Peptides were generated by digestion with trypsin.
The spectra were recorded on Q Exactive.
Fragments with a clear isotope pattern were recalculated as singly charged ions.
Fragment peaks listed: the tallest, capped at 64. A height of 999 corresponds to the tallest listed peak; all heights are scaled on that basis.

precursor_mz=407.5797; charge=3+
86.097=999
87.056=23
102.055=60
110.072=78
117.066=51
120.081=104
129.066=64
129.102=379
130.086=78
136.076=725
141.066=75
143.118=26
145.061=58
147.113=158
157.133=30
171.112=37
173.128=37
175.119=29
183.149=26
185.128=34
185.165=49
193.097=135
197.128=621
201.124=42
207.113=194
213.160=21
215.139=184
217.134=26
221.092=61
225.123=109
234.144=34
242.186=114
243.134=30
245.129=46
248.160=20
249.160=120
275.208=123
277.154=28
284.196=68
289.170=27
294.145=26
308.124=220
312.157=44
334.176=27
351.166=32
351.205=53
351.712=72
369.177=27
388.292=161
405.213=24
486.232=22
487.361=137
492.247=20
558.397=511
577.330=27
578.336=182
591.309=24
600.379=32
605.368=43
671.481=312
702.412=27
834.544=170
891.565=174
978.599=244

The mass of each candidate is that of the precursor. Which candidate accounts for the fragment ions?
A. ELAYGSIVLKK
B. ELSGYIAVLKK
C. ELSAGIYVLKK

The answer is B. Number of matched b and y ions: 6 for A, 10 for B and 7 for C.

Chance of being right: 99%
Interpreted peaks: 86.097 (imm L/I), 136.076 (imm Y), 558.397 (y5), 129.102 (y1-H2O), 671.481 (y6), 978.599 (y9), 308.124 (SGY internal), 215.139 (a2), 891.565 (y8), 834.544 (y7), 388.292 (y3), 147.113 (y1), 487.361 (y4), 193.097 (GY-CO internal), 275.208 (y2), 249.160 (YI-CO internal), 242.186 (LK internal), 225.123 (b2-H2O), 130.086 (y1-NH3), 284.196 (IAV internal), 221.092 (GY internal), 102.055 (a1), 145.061 (SG internal), 117.066 (SG-CO internal), 185.165 (VL-CO internal), 312.157 (b3-H2O), 201.124 (LS internal), 171.112 (AV internal), 173.128 (LS-CO internal), 185.128 (IA internal), 243.134 (b2), 157.133 (IA-CO internal), 277.154 (YI internal), 369.177 (b4-H2O), 334.176 (GYI internal), 143.118 (AV-CO internal), 405.213 (GYIA internal), 213.160 (VL internal)